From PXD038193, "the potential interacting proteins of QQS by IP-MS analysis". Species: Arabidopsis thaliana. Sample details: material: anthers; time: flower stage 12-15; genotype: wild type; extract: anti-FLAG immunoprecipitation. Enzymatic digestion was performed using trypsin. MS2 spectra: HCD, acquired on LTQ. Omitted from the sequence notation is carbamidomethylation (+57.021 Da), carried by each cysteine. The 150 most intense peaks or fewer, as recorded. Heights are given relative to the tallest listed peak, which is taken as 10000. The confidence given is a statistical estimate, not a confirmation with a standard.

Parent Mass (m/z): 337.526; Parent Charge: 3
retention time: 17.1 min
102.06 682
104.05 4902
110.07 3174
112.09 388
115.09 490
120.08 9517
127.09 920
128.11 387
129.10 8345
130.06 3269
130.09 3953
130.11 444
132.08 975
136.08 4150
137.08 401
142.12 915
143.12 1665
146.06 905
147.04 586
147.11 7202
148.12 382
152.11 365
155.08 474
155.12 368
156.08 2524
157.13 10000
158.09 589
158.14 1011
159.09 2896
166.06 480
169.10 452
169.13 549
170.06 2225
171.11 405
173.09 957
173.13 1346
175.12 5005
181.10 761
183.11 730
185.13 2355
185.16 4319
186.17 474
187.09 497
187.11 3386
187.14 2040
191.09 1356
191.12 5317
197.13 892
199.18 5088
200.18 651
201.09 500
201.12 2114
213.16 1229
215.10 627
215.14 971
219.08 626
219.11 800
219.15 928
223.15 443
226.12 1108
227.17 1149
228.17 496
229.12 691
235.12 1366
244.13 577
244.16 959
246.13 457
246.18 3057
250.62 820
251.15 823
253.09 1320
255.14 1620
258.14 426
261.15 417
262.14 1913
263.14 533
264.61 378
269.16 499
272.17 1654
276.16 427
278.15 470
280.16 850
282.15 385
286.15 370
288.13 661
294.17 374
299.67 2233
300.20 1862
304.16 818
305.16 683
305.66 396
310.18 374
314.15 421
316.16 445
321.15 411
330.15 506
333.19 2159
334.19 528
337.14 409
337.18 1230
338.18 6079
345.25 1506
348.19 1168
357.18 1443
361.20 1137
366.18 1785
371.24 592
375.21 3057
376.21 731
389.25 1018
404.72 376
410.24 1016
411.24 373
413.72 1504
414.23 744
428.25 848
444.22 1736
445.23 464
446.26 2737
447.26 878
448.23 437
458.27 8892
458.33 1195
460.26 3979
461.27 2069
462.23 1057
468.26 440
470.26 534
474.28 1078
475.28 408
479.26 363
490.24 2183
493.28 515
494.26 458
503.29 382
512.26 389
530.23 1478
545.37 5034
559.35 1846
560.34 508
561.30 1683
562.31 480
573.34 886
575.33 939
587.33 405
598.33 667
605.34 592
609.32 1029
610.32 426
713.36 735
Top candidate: ALLDHISNK, probability 0.99
Elemental formula: C44H75N13O14
Share of listed intensity explained: 21%
Cleavages seen: 7 of 8
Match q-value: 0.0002
Neutral mass: 1009.556 Da
Peaks accounted for:
- 110.07: Imm-H
- 129.10: y1-18
- 130.09: y1-17
- 130.11: y1-18 isotope
- 147.11: y1
- 148.12: y1 isotope
- 157.13: a2
- 158.14: a2 isotope
- 185.13: b2
- 244.13: y2-17
- 261.15: y2
- 299.67: y5^2
- 348.19: y3
- 357.18: y6^2
- 404.72: y7-18^2
- 413.72: y7^2
- 414.23: y7^2 isotope
- 470.26: y8^2
- 598.33: y5
- 713.36: y6